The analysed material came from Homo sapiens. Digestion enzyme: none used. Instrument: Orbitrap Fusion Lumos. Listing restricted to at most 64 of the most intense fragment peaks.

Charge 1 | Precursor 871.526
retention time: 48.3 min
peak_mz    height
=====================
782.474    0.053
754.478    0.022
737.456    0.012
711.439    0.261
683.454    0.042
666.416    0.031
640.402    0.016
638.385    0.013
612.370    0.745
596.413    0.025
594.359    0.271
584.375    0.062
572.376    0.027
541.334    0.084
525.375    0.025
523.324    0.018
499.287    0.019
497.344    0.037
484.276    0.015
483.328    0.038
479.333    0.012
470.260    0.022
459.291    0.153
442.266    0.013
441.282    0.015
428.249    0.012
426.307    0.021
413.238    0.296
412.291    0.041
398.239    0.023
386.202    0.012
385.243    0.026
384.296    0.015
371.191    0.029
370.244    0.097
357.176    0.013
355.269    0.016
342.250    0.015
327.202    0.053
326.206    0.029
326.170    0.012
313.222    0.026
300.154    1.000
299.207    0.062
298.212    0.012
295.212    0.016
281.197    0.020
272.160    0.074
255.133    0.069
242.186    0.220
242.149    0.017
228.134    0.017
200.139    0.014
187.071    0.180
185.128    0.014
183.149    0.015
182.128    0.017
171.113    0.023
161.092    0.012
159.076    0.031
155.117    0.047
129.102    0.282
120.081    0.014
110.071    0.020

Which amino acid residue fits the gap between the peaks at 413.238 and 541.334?
Gap 128.096: lysine (K), residue mass 128.095.

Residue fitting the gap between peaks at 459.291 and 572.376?
Measured gap 113.085 versus residue mass 113.084: a match to leucine or isoleucine (L/I).

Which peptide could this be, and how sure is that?
* DALLKAVAA (0.99)

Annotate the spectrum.
300.154: b(3)
612.370: b(6)
413.238: b(4)
594.359: b(6)-18
711.439: b(7)
242.186: int. LK
187.071: b(2)
459.291: y(5)
370.244: int. KAVA
541.334: b(5)
272.160: a(3)
584.375: a(6)
299.207: int. KAV
782.474: b(8)
412.291: int. LKAV
159.076: a(2)
572.376: y(6)
385.243: a(4)
313.222: int. LKA
171.113: int. AV
754.478: a(8)
426.307: int. ALLK
523.324: b(5)-18
242.149: y(3)-18
355.269: int. LLK
185.128: int. AL
200.139: int. KA
442.266: y(5)-17
161.092: y(2)
298.212: int. ALL

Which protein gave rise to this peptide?
Junctophilin-4 (JPH4, Q96JJ6), residues 387 to 395.